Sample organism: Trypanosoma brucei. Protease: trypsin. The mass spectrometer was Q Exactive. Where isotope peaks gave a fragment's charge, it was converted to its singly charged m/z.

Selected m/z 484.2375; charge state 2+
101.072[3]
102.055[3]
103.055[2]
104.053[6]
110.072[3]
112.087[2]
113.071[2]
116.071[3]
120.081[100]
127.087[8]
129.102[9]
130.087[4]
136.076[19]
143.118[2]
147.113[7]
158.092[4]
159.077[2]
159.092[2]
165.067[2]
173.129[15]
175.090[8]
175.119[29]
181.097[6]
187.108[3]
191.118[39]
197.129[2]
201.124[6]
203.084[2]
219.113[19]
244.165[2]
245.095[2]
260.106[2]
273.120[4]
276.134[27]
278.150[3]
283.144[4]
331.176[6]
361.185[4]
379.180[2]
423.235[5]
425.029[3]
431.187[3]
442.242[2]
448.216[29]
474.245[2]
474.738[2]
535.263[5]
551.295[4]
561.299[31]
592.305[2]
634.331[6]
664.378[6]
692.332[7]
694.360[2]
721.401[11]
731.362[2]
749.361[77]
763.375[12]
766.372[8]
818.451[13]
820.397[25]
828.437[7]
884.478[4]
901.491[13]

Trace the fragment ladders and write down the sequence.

Given a precursor m/z of 484.2375 and a charge of 2+, the neutral mass equals 966.460 Da.

y ladder as read from the C-terminus, with water plus a proton (19.018) as the base:
y1 175.119: +156.101 = R
y? 361.185: +186.066 = a gap, perhaps W, or A + D, or E + G
y? 448.216: +87.031 = S
y? 561.299: +113.083 = L/I
y? 749.361: +188.062 = a gap, perhaps G + M, or S + T
y? 820.397: +71.036 = A
From the last y ion to the whole peptide (MH+): 147.07 = F

b series from the N-terminal end, starting value H+ (1.007):
b2 219.113: +218.106 = a gap, perhaps A + F
b3 276.134: +57.021 = G

Given the precursor mass, the b ion at 276.134 and the y ion at 561.299 break bonds that are 131.04 apart: M

These singly charged ions give only part of the sequence: FAGMLS[gap 186.066]R. I and L are not distinguished.

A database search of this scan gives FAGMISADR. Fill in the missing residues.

186.066 Da is AD, whose residues add up to 186.064.
The whole peptide comes to 966.459 Da, against 966.460 measured.

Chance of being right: 99%
Interpreted peaks:
m/z 120.08: Imm-F
m/z 749.36: y7
m/z 191.12: a2
m/z 561.30: y5
m/z 448.22: y4
m/z 175.12: y1
m/z 276.13: b3
m/z 820.40: y8
m/z 219.11: b2
m/z 173.13: internal IS-CO
m/z 104.05: Imm-M
m/z 201.12: internal IS
m/z 158.09: y1-NH3
m/z 273.12: y2-NH3
m/z 361.19: y3
m/z 431.19: y4-NH3
m/z 112.09: Imm-R-NH3
m/z 260.11: internal AGM
m/z 159.08: internal SA